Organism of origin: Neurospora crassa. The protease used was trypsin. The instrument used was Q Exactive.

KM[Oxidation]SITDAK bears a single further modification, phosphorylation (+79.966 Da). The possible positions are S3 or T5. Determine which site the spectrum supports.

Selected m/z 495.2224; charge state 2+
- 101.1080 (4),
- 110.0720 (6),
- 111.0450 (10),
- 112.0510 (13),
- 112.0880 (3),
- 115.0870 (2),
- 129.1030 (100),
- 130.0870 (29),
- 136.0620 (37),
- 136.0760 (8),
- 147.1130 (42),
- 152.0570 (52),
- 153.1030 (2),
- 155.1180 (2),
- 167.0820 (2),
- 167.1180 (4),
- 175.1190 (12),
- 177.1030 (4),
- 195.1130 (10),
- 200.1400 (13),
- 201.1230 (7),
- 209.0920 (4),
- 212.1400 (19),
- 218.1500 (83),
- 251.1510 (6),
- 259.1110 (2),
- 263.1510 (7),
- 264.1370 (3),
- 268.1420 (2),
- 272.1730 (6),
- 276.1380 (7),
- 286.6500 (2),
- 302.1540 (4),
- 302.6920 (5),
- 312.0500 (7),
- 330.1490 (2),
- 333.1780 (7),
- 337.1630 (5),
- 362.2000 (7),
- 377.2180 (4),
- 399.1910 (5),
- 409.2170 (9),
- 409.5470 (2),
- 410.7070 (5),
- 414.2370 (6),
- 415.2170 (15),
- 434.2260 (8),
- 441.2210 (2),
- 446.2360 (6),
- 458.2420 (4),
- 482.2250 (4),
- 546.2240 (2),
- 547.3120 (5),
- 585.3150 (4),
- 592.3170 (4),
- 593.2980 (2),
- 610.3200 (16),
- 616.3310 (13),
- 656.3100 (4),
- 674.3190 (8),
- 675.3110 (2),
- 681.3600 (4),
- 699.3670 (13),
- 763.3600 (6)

The peptide is KM[Oxidation]S[Phospho]ITDAK, with the modification on S3. With the modification on S3 there is a fit to y4 at 434.2260 and y5 at 547.3120; with it on T5 there is not.

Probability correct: 99%
Labelled peaks:
101.11 a1
129.10 y1-H2O
130.09 y1-NH3
147.11 y1
200.14 y2-H2O
201.12 y2-NH3
212.14 b2-CH4SO
218.15 y2
259.11 b2-NH3
276.14 b2
333.18 y3
434.23 y4
446.24 precursor-H3PO4++
458.24 b4-H3PO4
547.31 y5
616.33 y6-H3PO4
674.32 b6-H3PO4
763.36 y7-H3PO4